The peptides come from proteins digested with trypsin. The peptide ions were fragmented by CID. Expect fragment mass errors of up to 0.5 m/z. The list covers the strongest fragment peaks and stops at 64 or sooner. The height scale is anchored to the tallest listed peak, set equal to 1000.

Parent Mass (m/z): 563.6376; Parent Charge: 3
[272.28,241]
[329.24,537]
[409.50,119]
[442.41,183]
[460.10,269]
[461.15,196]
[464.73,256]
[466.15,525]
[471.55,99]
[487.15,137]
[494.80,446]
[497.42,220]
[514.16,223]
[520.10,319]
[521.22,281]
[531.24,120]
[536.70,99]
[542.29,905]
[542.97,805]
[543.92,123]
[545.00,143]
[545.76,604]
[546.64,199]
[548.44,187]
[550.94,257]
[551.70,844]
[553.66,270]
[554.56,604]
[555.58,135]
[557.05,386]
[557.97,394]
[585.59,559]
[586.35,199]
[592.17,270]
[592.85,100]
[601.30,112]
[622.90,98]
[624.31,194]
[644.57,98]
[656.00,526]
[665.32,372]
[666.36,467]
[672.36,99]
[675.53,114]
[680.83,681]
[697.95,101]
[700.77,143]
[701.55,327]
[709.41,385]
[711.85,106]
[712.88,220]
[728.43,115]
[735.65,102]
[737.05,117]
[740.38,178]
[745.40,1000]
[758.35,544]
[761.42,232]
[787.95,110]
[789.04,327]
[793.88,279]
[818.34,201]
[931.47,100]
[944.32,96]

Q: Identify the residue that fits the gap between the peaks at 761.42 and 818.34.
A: Here the gap is 56.92, a match for glycine (G) with its residue mass of 57.02.

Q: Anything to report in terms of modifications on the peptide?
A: None to report.

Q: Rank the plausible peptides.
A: FTTAVQIGIGGSDLGPR
Match probability: 99%
Other possibilities: none found

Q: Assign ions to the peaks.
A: y_2 at 272.28, y_3 at 329.24, y_4 at 442.41, y_5 at 557.05, y_7 at 701.55, y_8 at 758.35, y_10 2+ at 464.73, y_12 2+ at 585.59, b_5 at 520.10, b_7 at 761.42, b_8 at 818.34, b_9 at 931.47, b_9 2+ at 466.15, b_10 2+ at 494.80, b_13 2+ at 624.31, b_14 2+ at 680.83, b_15 2+ at 709.41

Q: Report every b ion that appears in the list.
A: b5, b7, b8, b9, b10, b13, b14 and b15.